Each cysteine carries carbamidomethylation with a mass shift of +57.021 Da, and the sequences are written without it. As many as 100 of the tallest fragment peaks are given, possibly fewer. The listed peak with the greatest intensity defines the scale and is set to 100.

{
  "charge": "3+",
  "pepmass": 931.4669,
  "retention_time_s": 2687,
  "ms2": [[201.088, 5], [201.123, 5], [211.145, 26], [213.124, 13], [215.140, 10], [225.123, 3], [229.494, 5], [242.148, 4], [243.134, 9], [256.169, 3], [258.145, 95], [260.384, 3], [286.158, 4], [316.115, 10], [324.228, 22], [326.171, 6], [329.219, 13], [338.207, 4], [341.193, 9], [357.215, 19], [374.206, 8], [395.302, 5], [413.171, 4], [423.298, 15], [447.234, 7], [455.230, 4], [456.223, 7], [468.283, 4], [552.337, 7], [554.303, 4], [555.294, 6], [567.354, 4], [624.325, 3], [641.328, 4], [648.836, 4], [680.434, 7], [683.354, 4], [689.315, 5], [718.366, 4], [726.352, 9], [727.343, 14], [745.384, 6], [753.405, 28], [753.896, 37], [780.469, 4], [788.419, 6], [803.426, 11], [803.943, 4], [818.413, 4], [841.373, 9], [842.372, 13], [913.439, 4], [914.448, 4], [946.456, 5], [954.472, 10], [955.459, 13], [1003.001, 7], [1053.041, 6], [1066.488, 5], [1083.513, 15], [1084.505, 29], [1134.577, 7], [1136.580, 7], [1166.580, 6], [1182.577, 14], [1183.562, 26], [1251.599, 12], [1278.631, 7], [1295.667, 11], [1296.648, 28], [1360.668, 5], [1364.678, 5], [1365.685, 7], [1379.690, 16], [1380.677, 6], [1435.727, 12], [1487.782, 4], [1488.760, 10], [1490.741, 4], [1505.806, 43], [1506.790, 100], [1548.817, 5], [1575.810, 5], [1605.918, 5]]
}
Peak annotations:
201.088 b2
316.115 b3
413.171 b4
689.315 b6
718.366 y12^2+
946.456 y16^2+
1003.001 y17^2+
1136.580 y9
1251.599 y10
1296.648 y22^2+
1364.678 y11
1365.685 y11 iso1
1435.727 y12
1548.817 y13
Best candidate: AEDPLYVLDNNLAIDYNHYLDAIK
Est. probability: 90%
Modifications: none | Formula: C127H190N30O41 | Calculated mass: 2791.3705 Da | Precursor error: +3.0 ppm | Bond coverage: 11 of 23 | Precursor neutral mass: 2791.379 Da | Residues the ladder does not order: A1-E2, L5-Y6, D9-N11, Y16-K24

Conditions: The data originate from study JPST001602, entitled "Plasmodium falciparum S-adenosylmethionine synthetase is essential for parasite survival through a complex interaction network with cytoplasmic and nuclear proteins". The proteins had been digested by trypsin. Frag. method: HCD.